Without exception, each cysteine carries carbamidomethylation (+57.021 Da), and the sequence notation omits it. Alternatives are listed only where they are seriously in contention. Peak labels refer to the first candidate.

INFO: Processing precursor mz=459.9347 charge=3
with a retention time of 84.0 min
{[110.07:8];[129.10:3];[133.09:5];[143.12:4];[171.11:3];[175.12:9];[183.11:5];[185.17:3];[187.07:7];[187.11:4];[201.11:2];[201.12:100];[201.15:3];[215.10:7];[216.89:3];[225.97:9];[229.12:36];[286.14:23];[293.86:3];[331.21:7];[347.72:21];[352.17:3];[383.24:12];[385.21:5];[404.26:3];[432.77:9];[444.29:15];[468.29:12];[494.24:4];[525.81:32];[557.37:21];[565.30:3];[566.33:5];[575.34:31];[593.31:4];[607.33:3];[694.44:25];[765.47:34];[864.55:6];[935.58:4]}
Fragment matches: imm(H) at 110.07 | int AV-CO at 143.12 | int AV at 171.11 | y1 at 175.12 | int DA at 187.07 | int VD-CO at 187.11 | a2 at 201.12 | int VD at 215.10 | b2 at 229.12 | int VDA at 286.14 | y3 at 331.21 | y6++ at 347.72 | y7++ at 383.24 | int VDAV at 385.21 | y8++ at 432.77 | y4 at 444.29 | y9++ at 468.29 | y10++ at 525.81 | y5 at 557.37 | y11++ at 575.34 | y6 at 694.44 | y7 at 765.47 | y8 at 864.55 | y9 at 935.58
Ranked matches: {"DLVDAVAHILGVR": 0.99}
Elemental formula: C61H104N18O18 | Monoisotopic mass: 1376.7776 Da | Bond coverage: 10 of 12 | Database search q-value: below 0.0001 | Residues whose order the peaks leave open: D1-L2, G11-V12

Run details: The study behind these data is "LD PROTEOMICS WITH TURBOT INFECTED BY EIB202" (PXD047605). Organism(s): Scophthalmus maximus. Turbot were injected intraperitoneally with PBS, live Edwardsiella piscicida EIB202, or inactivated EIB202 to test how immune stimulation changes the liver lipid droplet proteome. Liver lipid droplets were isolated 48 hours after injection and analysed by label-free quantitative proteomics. Recorded for this sample: material: liver lipid droplets; time: 48 hours post-injection; treatment: PBS injection (control). Digestion protease: trypsin. Mass spectrometer: Q Exactive HF. Fragmentation method: HCD.